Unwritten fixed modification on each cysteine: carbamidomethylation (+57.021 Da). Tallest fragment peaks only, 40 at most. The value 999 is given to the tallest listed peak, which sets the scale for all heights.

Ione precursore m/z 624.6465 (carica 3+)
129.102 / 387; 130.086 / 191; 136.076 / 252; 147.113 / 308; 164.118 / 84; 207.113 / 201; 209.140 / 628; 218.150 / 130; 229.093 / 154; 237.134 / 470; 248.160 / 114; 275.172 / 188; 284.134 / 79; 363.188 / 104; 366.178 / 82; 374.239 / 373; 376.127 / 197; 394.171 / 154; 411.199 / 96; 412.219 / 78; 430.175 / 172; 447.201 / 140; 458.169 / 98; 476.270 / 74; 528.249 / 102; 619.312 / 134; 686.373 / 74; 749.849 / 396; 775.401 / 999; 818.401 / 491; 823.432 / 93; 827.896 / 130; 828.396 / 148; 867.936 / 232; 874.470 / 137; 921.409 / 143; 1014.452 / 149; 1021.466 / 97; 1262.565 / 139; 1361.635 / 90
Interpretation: HVNQVYDRLEEDVGAK
Probability correct: 90%
Alternative assignments: none in contention
Mods: none; Molecular formula: C80H126N24O28; Monoisotopic mass: 1870.9173 Da; Explained intensity: 52%; Bonds covered: 6 of 15; Protein: L-type lectin-like domain-containing protein (Esi_0025_0050, D7FTE2); Residues: 373-388; Organism: Ectocarpus siliculosus; Measured neutral mass: 1870.918 Da
Annotation:
y1-H2O: 129.102
y1-NH3: 130.086
Imm-Y: 136.076
y1: 147.113
a2: 209.140
y2: 218.150
b2: 237.134
y3: 275.172
y4: 374.239
b12²⁺: 749.849
y14²⁺: 818.401
b14²⁺: 827.896
b14²⁺ iso1: 828.396
y15²⁺: 867.936
Likely also present: GGNM[Oxidation]VPAMIDTK, 2+, precursor 625.30. Ions: b3 229.093, y2 248.160, y3 363.188, b4 376.127, y4 476.270, y7 775.401, y8 874.470

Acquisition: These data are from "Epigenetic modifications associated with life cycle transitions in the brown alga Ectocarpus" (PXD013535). Species of origin: Ectocarpus siliculosus. The sample: strain: Ec32; material: histones from isolated nuclei; extract: acid-extracted histones, SDS-PAGE gel band, protease digest. Protease: trypsin. Instrument used: Q Exactive HF-X. Fragmentation used: HCD.